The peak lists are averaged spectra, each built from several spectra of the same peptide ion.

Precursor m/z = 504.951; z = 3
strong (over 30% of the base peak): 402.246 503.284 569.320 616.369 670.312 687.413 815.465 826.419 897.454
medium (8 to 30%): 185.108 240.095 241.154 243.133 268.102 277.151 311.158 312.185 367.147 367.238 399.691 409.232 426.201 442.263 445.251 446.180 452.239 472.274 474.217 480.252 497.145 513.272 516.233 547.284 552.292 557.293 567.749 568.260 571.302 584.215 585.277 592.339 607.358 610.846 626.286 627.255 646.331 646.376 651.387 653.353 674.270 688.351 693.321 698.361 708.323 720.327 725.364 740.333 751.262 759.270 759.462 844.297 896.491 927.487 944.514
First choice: LENLVEQALTVQR
ID confidence: high
Mods: none
Cleavages seen: 7 of 12
Annotated peaks: 402.246 y3 +VQR | 503.284 y4 +T | 616.369 y5 +L | 687.413 y6 +A | 815.465 y7 +Q | 944.514 y8 +E | 243.133 b2 +LE | 569.320 b5 +NLV | 698.361 b6 +E | 826.419 b7 +Q | 897.454 b8 +A | 927.487 y8-NH3 | 513.272 y9-H2O++ | 452.239 b4-H2O | 552.292 b5-NH3 | 442.263 int(LTVQ)

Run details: Taxon: Zea mays. Peptide fragmentation: CID.